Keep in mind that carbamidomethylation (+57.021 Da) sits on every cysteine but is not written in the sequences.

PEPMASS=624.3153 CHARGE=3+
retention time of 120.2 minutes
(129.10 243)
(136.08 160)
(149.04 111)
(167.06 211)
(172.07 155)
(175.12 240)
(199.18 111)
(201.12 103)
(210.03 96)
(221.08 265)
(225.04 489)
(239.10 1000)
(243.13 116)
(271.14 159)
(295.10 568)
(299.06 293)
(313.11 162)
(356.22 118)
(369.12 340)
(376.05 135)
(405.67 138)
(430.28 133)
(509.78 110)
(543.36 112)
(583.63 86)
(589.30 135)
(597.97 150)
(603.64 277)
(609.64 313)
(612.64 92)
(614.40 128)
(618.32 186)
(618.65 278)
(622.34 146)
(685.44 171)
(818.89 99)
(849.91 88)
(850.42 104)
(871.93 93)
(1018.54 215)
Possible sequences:
1. KGDTALADQFTAAIAAIR and a calcium ion in place of two protons (+37.947 Da), position not fixed by the fragments (confidence 0.40)
2. other (confidence 0.60)
Marked peaks:
(129.10 243) ?
(136.08 160) ?
(149.04 111) ?
(167.06 211) ?
(172.07 155) ?
(175.12 240) y1
(199.18 111) ?
(201.12 103) ?
(210.03 96) ?
(221.08 265) ?
(225.04 489) ?
(239.10 1000) ?
(243.13 116) ?
(271.14 159) ?
(295.10 568) ?
(299.06 293) ?
(313.11 162) ?
(356.22 118) ?
(369.12 340) ?
(376.05 135) ?
(405.67 138) b8(2+)
(430.28 133) y4
(509.78 110) ?
(543.36 112) y5
(583.63 86) ?
(589.30 135) ?
(597.97 150) ?
(603.64 277) ?
(609.64 313) ?
(612.64 92) ?
(614.40 128) y6
(618.32 186) parent-H2O(3+)
(618.65 278) parent-NH3(3+)
(622.34 146) ?
(685.44 171) y7
(818.89 99) ?
(849.91 88) ?
(850.42 104) ?
(871.93 93) y17(2+)
(1018.54 215) ?

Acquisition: Digestion protease: trypsin. Instrument = Q Exactive.